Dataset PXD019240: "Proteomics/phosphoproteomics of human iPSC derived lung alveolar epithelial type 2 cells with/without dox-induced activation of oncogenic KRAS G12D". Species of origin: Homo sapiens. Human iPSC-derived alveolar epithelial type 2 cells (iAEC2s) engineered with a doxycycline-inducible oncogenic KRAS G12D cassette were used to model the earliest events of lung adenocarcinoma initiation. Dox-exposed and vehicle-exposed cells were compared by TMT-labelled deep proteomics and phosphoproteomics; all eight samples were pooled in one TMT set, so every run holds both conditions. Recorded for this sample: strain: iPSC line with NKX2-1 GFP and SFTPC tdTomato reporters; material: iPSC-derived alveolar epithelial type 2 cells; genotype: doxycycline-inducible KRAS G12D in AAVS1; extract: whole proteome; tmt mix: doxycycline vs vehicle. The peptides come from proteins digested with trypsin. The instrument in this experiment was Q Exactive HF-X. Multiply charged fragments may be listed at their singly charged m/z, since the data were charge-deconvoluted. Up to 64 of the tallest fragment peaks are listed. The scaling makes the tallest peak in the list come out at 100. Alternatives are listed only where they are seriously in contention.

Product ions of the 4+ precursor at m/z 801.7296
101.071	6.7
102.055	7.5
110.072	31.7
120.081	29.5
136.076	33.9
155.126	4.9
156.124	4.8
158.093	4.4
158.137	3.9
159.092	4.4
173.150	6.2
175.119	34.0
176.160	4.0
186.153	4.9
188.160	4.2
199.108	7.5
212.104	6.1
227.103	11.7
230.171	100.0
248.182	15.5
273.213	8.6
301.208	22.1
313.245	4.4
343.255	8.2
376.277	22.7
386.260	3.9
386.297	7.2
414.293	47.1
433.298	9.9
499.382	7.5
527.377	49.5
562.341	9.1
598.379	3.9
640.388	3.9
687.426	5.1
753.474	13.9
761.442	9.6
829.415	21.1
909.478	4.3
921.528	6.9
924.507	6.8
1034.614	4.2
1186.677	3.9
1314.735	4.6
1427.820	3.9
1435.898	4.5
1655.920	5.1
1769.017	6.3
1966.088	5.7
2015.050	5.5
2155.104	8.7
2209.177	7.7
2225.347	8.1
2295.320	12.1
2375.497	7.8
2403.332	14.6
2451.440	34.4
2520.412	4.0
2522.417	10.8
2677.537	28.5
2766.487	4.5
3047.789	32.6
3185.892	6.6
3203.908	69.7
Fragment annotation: y1+ (175.119), y6+ (829.415), y7+ (1186.677), y8+ (1314.735), y9+ (1427.820), y11+ (1655.920), y12+ (1769.017), y14+ (2225.347), y16+ (2451.440), y18+ (2677.537), b1+ (301.208), b2+ (414.293), b3+ (527.377), b5+ (753.474), b9+ (1435.898), b15+ (2375.497), y1-NH3+ (158.093), a1+ (273.213), a2+ (386.297), a3+ (499.382), p+ (3203.908), internal PE-CO (199.108), internal PE (227.103), immonium Q (101.071), immonium E (102.055), immonium H (110.072), immonium F (120.081), whole tag (230.171)
Candidate: (+229.16)-ALIPEPEVK(+229.16)IEVLQK(+229.16)PFIC(+57.02)HR
Probability correct: 0.99
Modified residues: a TMT 6/10/11-plex tag on the N-terminus, a TMT 6/10/11-plex tag on K9, a TMT 6/10/11-plex tag on K15 and carbamidomethylation on C19; Theoretical neutral mass: 3202.8873 Da; Intensity explained: 66%; Bond coverage: 12 of 20; Taxon: Homo sapiens; Observed mass: 3202.889 Da; Specificity: one end was not made by the enzyme